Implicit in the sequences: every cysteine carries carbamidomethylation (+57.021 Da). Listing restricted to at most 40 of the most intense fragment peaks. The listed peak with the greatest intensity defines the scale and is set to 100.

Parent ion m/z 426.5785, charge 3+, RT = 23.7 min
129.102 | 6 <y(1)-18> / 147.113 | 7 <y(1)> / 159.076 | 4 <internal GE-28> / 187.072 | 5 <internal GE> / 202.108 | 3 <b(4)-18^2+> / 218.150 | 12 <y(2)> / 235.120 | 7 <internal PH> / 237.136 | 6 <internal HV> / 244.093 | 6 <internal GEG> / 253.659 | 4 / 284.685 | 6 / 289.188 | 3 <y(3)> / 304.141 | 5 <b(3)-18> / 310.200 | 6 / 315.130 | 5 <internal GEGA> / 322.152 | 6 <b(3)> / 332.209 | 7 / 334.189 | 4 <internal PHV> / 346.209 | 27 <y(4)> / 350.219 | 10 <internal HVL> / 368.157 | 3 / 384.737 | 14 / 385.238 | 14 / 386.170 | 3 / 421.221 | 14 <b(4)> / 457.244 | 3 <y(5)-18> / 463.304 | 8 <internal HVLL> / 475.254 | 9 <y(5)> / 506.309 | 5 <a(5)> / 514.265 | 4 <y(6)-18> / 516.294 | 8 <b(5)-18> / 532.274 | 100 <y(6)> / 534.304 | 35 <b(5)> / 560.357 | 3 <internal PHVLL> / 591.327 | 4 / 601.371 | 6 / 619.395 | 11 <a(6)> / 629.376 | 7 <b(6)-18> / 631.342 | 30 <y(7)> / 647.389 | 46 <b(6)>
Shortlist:
  SPHVLLVGEGAAK - confident, 99%
Modified residues: none | Formula: C57H96N16O17 | Calculated monoisotopic mass: 1276.7139 Da | Precursor error: -0.2 ppm | Share of listed intensity explained: 86% | Backbone bonds with an ion: 10 of 12 | Protein match: N(4)-(Beta-N-acetylglucosaminyl)-L-asparaginase (FEAC_28500, A0A0D8FQ55) | Organism: Ferrimicrobium acidiphilum | Neutral mass: 1276.714 Da

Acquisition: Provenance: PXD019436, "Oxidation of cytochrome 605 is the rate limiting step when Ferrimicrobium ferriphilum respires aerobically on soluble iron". The biological source of the sample is Ferrimicrobium acidiphilum DSM 19497. Sample details: strain: DSM 19497; material: cells. Digestion: trypsin. Instrument: Orbitrap Fusion; fragmentation: HCD.